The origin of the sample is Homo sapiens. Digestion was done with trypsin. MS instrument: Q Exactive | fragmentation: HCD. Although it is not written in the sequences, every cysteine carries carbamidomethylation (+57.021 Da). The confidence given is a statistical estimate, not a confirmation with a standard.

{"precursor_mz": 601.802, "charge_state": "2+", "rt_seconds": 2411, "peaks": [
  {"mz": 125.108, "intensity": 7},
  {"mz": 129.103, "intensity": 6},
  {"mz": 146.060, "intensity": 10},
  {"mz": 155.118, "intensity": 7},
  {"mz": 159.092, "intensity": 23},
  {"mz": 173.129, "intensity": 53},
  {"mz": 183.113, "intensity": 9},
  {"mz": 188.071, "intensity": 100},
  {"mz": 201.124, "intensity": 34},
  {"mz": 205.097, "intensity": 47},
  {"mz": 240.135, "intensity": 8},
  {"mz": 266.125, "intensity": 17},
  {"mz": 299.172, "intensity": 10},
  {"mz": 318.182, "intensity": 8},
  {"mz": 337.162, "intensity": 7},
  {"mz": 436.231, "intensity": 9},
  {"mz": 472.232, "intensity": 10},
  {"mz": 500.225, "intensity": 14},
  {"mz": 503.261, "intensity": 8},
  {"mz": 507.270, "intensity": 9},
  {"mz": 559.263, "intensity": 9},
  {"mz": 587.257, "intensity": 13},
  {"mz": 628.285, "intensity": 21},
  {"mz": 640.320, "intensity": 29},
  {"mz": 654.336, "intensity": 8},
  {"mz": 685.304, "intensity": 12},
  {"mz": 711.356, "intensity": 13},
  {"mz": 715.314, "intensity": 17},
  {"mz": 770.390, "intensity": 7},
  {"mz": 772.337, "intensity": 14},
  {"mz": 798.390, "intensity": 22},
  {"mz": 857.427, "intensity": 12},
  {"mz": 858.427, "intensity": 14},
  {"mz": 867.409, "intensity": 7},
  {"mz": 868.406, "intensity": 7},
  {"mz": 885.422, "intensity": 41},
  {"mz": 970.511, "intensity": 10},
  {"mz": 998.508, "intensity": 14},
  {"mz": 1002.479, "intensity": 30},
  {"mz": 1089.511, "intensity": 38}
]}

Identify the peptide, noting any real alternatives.
LSGSFAHQGLW
Match probability: 0.99

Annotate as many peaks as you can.
Imm-W 159.092, a2 173.129, b2-18 183.113, b2 201.124, y1 205.097, b3-18 240.135, internal HQ 266.125, internal QGL 299.172, y2 318.182, internal AHQ 337.162, internal HQGL 436.231, y4 503.261, y5 640.320, y6 711.356, a9 857.427, y7 858.427, b9-18 867.409, b9-18 isotope 868.406, b9 885.422, a10 970.511, b10 998.508, y9 1002.479, y10 1089.511

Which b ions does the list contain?
b2, b9 and b10.

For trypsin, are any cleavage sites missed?
There are none.

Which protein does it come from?
Lens fiber membrane intrinsic protein (LIM2, P55344), residues 33 to 43.